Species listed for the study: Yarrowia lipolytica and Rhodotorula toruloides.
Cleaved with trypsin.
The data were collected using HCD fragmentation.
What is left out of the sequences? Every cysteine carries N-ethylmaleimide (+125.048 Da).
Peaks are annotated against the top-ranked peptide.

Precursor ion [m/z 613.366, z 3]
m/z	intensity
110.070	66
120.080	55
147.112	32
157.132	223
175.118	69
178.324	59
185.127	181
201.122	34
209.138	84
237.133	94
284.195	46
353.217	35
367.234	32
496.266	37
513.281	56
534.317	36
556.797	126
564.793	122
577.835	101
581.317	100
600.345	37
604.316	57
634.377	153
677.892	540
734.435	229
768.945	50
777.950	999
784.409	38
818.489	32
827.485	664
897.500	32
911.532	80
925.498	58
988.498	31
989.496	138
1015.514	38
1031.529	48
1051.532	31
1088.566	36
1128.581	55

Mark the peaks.
157.132	a2
175.118	y1
185.127	b2
201.122	internal SL
284.195	b3
353.217	b4-H2O
534.317	y9 2+
577.835	y10 2+
600.345	y5
634.377	y11 2+
677.892	y12 2+
734.435	y13 2+
768.945	y14-H2O 2+
777.950	y14 2+
827.485	y15 2+
911.532	y8

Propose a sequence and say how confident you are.
ALVSLSLSRPLTPSQLR - 0.99

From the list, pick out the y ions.
y1, y5, y8, y9, y10, y11, y12, y13, y14 and y15.